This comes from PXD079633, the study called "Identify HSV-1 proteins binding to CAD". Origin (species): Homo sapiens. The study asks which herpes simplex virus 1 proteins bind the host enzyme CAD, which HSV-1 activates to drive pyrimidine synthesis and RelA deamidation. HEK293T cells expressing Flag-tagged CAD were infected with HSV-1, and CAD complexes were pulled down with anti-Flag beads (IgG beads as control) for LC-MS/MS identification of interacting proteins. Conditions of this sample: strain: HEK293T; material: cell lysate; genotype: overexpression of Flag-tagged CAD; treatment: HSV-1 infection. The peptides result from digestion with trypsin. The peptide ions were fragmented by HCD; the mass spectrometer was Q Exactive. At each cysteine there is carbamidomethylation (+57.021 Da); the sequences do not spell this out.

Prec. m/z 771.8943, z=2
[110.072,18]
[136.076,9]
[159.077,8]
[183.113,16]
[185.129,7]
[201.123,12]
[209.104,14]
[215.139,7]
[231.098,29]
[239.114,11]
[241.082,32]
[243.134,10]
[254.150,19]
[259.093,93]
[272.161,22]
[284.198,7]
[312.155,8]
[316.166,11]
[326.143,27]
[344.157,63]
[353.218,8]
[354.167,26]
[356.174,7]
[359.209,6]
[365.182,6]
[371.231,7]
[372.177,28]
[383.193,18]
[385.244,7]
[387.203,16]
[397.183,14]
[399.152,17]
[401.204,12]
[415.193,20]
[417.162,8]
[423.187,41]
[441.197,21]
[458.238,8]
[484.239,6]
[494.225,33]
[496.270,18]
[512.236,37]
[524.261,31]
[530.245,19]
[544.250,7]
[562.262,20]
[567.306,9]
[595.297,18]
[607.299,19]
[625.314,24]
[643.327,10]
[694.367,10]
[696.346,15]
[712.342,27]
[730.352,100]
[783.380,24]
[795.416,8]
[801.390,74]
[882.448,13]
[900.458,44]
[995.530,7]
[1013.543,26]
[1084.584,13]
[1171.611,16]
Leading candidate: EELSALVAPAFAHTS
How sure: 99%
Mods: none
Chemical formula: C69H107N17O23
Calculated monoisotopic mass: 1541.7726 Da
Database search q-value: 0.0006
Protein: Multifunctional protein CAD (CAD, P27708)
Protein's organism: Homo sapiens
Neutral mass: 1541.774 Da
Cleavage: one end was not made by the enzyme
Ion assignments:
* 730.352 = y_7
* 259.093 = b_2
* 801.390 = y_8
* 344.157 = y_3
* 900.458 = y_9
* 512.236 = b_5-H2O
* 241.082 = b_2-H2O
* 524.261 = internal PAFAH
* 231.098 = a_2
* 372.177 = b_3
* 326.143 = y_3-H2O
* 712.342 = y_7-H2O
* 354.167 = b_3-H2O
* 1013.543 = y_10
* 625.314 = b_6-H2O
* 783.380 = y_8-H2O
* 272.161 = internal LSA
* 441.197 = b_4-H2O
* 415.193 = y_4
* 562.262 = y_5
* 530.245 = b_5
* 254.150 = internal LSA-H2O
* 110.072 = immonium H
* 1171.611 = y_12
* 183.113 = internal LS-H2O
* 387.203 = internal APAF
* 397.183 = y_4-H2O
* 209.104 = internal AH
* 1084.584 = y_11
* 882.448 = y_9-H2O
* 401.204 = internal ELSA
* 201.123 = internal LS
* 239.114 = internal HT
* 316.166 = internal PAF
* 643.327 = b_6
* 243.134 = internal EL
* 159.077 = internal SA
* 356.174 = internal FAH
* 371.231 = internal SALV
* 385.244 = internal LSAL
* 185.129 = internal AL
* 544.250 = y_5-H2O
* 284.198 = internal ALV
* 215.139 = internal EL-CO
* 995.530 = y_10-H2O